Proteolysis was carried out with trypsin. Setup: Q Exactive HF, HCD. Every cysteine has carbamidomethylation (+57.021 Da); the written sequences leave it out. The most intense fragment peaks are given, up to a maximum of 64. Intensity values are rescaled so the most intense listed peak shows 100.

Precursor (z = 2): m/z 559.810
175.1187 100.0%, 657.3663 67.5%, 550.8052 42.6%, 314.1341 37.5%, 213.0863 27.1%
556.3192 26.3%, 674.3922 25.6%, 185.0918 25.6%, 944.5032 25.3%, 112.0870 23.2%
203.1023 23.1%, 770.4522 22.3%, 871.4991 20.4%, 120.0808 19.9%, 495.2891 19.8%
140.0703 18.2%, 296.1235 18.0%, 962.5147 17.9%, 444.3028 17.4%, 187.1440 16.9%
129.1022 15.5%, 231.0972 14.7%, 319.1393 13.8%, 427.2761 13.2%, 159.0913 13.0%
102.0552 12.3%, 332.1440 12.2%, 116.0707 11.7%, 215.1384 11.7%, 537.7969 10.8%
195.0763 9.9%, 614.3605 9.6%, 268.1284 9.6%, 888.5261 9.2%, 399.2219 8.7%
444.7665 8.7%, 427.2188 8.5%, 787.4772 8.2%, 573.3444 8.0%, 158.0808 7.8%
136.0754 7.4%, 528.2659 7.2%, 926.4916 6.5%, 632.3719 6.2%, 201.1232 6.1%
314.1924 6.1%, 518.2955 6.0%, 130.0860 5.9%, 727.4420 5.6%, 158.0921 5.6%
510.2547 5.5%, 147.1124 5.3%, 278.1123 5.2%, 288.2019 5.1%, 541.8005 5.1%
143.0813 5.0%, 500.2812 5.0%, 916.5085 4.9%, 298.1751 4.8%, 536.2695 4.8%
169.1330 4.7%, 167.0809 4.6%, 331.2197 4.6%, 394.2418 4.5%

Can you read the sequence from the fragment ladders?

The uncharged mass of the precursor at m/z 559.810 (2+) is 1117.605 Da.

From the C-terminus, the y series, with water plus one proton (19.018) as its origin:
y1 175.1187: +156.1009 = R
y2 331.2197: +156.1010 = R
y3 444.3028: +113.0831 = L/I
y4 573.3444: +129.0416 = E
y5 674.3922: +101.0478 = T
y6 787.4772: +113.0850 = L/I
y7 888.5261: +101.0489 = T
MH+ exceeds the last y ion by 230.09, corresponding to possibly E + T

Reading from the N-terminal end, the b series starts at a proton (1.007):
b2 231.0972: +230.0899 = possibly E + T, or M + V
b3 332.1440: +101.0468 = T
b? 944.5032: +612.3592 = a gap (residues unknown)
Whole peptide (MH+, less water) minus the last b ion: 156.10 = R

The steps fix <230.0899>TLTELRR, where a mass stands for residues that they leave open. I and L are not distinguished.

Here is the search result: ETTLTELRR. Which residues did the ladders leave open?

230.0899 Da is ET, whose residues add up to 230.090.
Peptide mass: 1117.609 Da (calculated).

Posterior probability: 0.99
Interpreted peaks: 102.0552 [a1]; 112.0870 [immonium R-17]; 158.0921 [y1-17]; 175.1187 [y1]; 187.1440 [int TL-28]; 203.1023 [a2]; 213.0863 [b2-18]; 215.1384 [int TL]; 231.0972 [b2]; 314.1341 [b3-18]; 314.1924 [y2-17]; 331.2197 [y2]; 332.1440 [b3]; 394.2418 [y6^2]; 427.2188 [b4-18]; 427.2761 [y3-17]; 444.3028 [y3]; 444.7665 [y7^2]; 495.2891 [y8^2]; 500.2812 [int TELR]; 528.2659 [b5-18]; 550.8052 [prec-18^2]; 556.3192 [y4-17]; 573.3444 [y4]; 657.3663 [y5-17]; 674.3922 [y5]; 770.4522 [y6-17]; 787.4772 [y6]; 871.4991 [y7-17]; 888.5261 [y7]; 916.5085 [a8]; 926.4916 [b8-18]; 944.5032 [b8]